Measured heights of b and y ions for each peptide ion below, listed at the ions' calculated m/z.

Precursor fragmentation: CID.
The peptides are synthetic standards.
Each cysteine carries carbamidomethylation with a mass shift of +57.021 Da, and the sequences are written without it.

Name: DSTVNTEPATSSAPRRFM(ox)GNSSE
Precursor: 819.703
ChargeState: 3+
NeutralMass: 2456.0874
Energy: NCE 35
m/z;Relative;Ion
235.092;0.3;y2
304.114;1.7;b3
322.124;0.1;y3
403.182;4.5;b4
436.167;0.5;y4
472.201;0.3;y8++
493.189;0.3;y5
517.225;1.8;b5
550.251;0.3;y9++
598.777;1.2;y10++
618.273;2.1;b6
634.296;2.1;y11++
640.224;1.6;y6
677.812;1.4;y12++
721.328;6.1;y13++
747.316;27.7;b7
771.852;4.3;y14++
844.368;0.8;b8
855.897;51.6;y16++
909.442;0.5;b17++
915.405;0.6;b9
920.418;22.7;y17++
943.394;0.5;y8
970.942;26.0;y18++
1011.471;0.7;b19++
1016.453;0.3;b10
1027.964;100.0;y19++
1068.492;5.1;b20++
1077.498;17.6;y20++
1099.495;0.2;y9
1103.485;0.4;b11
1128.021;1.6;y21++
1155.524;1.2;b22++
1171.537;0.3;y22++
1190.517;0.2;b12
1196.548;1.2;y10
1261.554;0.2;b13
1267.585;0.3;y11
1354.617;0.1;y12
END

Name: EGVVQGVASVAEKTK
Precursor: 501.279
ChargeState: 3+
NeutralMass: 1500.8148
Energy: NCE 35
m/z;Relative;Ion
147.113;0.2;y1
187.071;0.3;b2
188.631;0.1;y3++
248.160;1.1;y2
253.153;0.1;y4++
286.140;0.5;b3
288.671;0.4;y5++
376.255;2.7;y3
381.721;3.0;y7++
385.208;0.5;b4
417.240;17.3;y8++
495.285;48.8;y10++
505.298;1.3;y4
513.267;0.1;b5
559.314;100.0;y11++
570.288;0.1;b6
576.335;5.3;y5
608.848;28.8;y12++
627.838;0.1;b13++
658.383;3.7;y13++
669.357;0.1;b7
675.404;2.0;y6
678.362;0.3;b14++
686.893;0.3;y14++
740.394;0.1;b8
762.436;2.9;y7
827.426;0.1;b9
833.473;3.1;y8
926.494;0.1;b10
989.563;0.1;y10
997.531;0.1;b11
1126.574;0.1;b12
END

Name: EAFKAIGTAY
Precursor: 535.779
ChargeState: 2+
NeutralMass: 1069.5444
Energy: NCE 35
m/z;Relative;Ion
182.081;43.6;y1
201.087;2.5;b2
253.118;34.7;y2
348.155;17.3;b3
354.166;8.5;y3
362.205;1.3;y7++
409.724;0.8;b8++
411.187;100.0;y4
435.740;20.3;y8++
445.243;32.0;b9++
471.258;1.3;y9++
476.250;0.9;b4
524.271;10.5;y5
547.287;1.4;b5
595.309;6.8;y6
660.372;26.7;b6
717.393;1.8;b7
723.404;8.0;y7
818.441;7.0;b8
870.472;16.2;y8
889.478;33.1;b9
941.509;0.3;y9
END

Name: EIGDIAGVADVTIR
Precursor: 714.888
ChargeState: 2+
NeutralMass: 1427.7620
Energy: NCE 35
m/z;Relative;Ion
243.134;1.7;b2
288.203;3.8;y2
300.155;0.5;b3
387.229;0.6;y7++
389.251;17.7;y3
415.182;7.4;b4
451.259;0.7;y9++
488.319;10.9;y4
507.801;1.9;y10++
528.266;15.8;b5
565.314;0.6;y11++
593.825;2.8;y12++
599.304;22.6;b6
603.346;24.4;y5
650.367;1.5;y13++
656.325;6.2;b7
674.383;90.3;y6
755.393;23.6;b8
773.452;17.8;y7
826.430;8.5;b9
830.473;100.0;y8
901.510;78.7;y9
941.457;5.1;b10
1014.594;11.6;y10
1040.526;9.3;b11
1129.621;1.8;y11
1141.573;3.1;b12
1186.643;11.1;y12
1254.658;1.7;b13
1299.727;0.2;y13
END

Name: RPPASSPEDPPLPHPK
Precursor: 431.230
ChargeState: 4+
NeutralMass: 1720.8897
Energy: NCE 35
m/z;Relative;Ion
147.113;0.7;y1
160.097;0.1;y4+++
176.111;0.6;b3++
191.116;0.1;y3++
211.629;1.3;b4++
230.143;0.2;y6+++
244.166;0.7;y2
254.161;2.1;b2
255.145;1.1;b5++
262.494;0.2;y7+++
296.184;0.2;y5++
298.661;10.4;b6++
300.836;0.5;y8+++
343.850;0.4;y9+++
344.711;1.1;y6++
347.188;1.7;b7++
351.214;0.9;b3
376.201;21.0;y10+++
381.224;0.4;y3
393.237;22.1;y7++
405.212;3.4;y11+++
411.709;3.4;b8++
422.251;100.0;b4
434.223;0.1;y12+++
450.751;4.8;y8++
469.222;4.4;b9++
478.277;4.0;y4
490.253;3.9;y14+++
493.584;2.2;b14+++
509.283;2.3;b5
515.272;1.9;y9++
517.749;1.8;b10++
522.603;0.7;y15+++
525.935;2.5;b15+++
563.798;25.8;y10++
566.275;1.4;b11++
596.315;6.1;b6
607.314;1.9;y11++
622.817;0.1;b12++
650.830;1.9;y12++
671.344;0.1;b13++
686.349;0.3;y13++
688.414;0.6;y6
693.368;0.1;b7
739.873;0.1;b14++
783.402;0.1;y15++
785.467;0.5;y7
788.399;0.1;b15++
822.410;0.1;b8
900.494;0.1;y8
937.437;0.1;b9
END

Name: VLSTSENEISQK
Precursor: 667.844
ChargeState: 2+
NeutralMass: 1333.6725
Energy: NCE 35
m/z;Relative;Ion
213.160;12.8;b2
275.171;1.8;y2
300.192;7.7;b3
362.203;45.9;y3
401.239;2.1;b4
424.211;0.1;y7++
467.727;1.8;y8++
475.287;14.1;y4
488.271;3.5;b5
518.251;1.5;y9++
561.767;34.6;y10++
604.330;6.2;y5
617.314;7.2;b6
618.309;13.0;y11++
718.373;19.9;y6
731.357;1.7;b7
847.416;25.0;y7
860.400;7.4;b8
934.448;32.2;y8
973.484;21.6;b9
1035.495;24.8;y9
1060.516;3.3;b10
1122.527;100.0;y10
1188.574;3.9;b11
1235.611;0.9;y11
END

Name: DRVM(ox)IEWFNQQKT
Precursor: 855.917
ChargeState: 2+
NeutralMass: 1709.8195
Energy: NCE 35
m/z;Relative;Ion
248.160;1.8;y2
272.135;3.6;b2
371.204;7.8;b3
376.219;3.7;y3
383.198;2.9;y6++
476.238;1.3;y7++
504.278;3.1;y4
518.239;15.3;b4
547.260;4.1;b8++
597.301;4.5;y9++
604.282;6.6;b9++
618.321;17.3;y5
631.323;24.6;b5
668.311;19.3;b10++
720.353;5.4;y11++
732.340;23.8;b11++
760.366;67.2;b6
765.389;27.9;y6
796.388;73.6;b12++
798.404;100.0;y12++
END

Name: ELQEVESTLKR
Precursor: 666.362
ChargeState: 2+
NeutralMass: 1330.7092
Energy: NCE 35
m/z;Relative;Ion
243.134;2.9;b2
303.214;8.2;y2
367.214;1.0;y6++
371.193;7.5;b3
416.298;11.8;y3
416.748;11.8;y7++
481.269;3.9;y8++
500.235;14.3;b4
517.346;12.0;y4
545.299;47.8;y9++
579.306;0.2;b10++
599.304;10.9;b5
601.841;33.3;y10++
604.378;65.8;y5
728.346;6.3;b6
733.420;100.0;y6
815.378;3.8;b7
832.489;69.5;y7
916.426;0.9;b8
961.531;64.6;y8
1029.510;2.9;b9
1089.590;18.6;y9
1157.605;1.4;b10
1202.674;0.3;y10
END

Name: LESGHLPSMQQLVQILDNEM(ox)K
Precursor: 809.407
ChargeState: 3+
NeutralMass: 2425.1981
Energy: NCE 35
m/z;Relative;Ion
243.134;0.7;b2
269.121;0.1;y4++
294.148;3.4;y2
319.169;0.1;b6++
330.166;0.4;b3
383.176;0.8;y6++
387.187;0.5;b4
411.211;0.4;b8++
423.191;5.4;y3
439.718;1.0;y7++
476.731;1.6;b9++
503.747;6.2;y8++
524.246;2.2;b5
537.234;17.1;y4
540.761;4.2;b10++
553.282;4.5;y9++
604.790;31.3;b11++
609.824;1.8;y10++
637.330;15.2;b6
652.261;82.9;y5
661.332;73.2;b12++
673.853;5.1;y11++
710.866;91.1;b13++
734.383;2.8;b7
737.882;2.7;y12++
765.345;77.1;y6
774.896;81.5;b14++
803.402;0.1;y13++
821.415;1.9;b8
831.438;100.0;b15++
846.918;1.0;y14++
878.429;45.3;y7
887.980;89.0;b16++
895.445;14.6;y15++
945.493;39.8;b17++
952.456;6.7;b9
1006.487;58.9;y8
1049.027;0.9;y18++
1080.514;9.5;b10
1092.543;6.8;y19++
1105.556;27.1;y9
1157.064;0.6;y20++
1208.573;5.7;b11
1218.640;6.1;y10
1321.657;5.9;b12
1346.698;1.2;y11
1420.725;9.4;b13
1474.757;0.1;y12
1548.784;0.6;b14
1661.868;0.6;b15
1774.952;0.1;b16
END

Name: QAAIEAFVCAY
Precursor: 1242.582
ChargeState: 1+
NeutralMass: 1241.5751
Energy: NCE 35
m/z;Relative;Ion
384.224;0.7;b4
413.149;3.0;y3
512.217;3.2;y4
513.267;2.3;b5
584.304;8.3;b6
659.286;6.1;y5
730.323;11.0;y6
731.372;26.8;b7
830.441;63.9;b8
859.365;14.1;y7
972.450;10.0;y8
990.471;46.1;b9
1043.487;23.5;y9
1061.508;100.0;b10
1114.524;0.3;y10
END

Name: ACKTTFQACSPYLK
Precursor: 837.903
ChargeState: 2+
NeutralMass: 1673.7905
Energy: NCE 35
m/z;Relative;Ion
260.197;5.6;y2
360.170;11.1;b3
419.200;1.1;b7++
423.260;5.9;y3
461.218;21.5;b4
483.739;1.4;y8++
520.313;62.7;y4
534.734;1.8;b9++
557.273;1.3;y9++
562.265;13.3;b5
578.250;1.6;b10++
607.345;38.5;y5
626.776;0.6;b11++
658.321;2.3;y11++
708.308;5.6;b12++
709.334;29.7;b6
722.369;94.1;y12++
764.850;5.7;b13++
767.376;51.8;y6
802.384;35.0;y13++
838.413;0.1;y7
908.429;19.1;b8
966.471;62.8;y8
1068.460;21.4;b9
1113.540;74.5;y9
1155.492;29.4;b10
1214.587;82.7;y10
1252.545;1.9;b11
1315.635;100.0;y11
1415.608;11.8;b12
1443.730;14.0;y12
1528.692;15.9;b13
END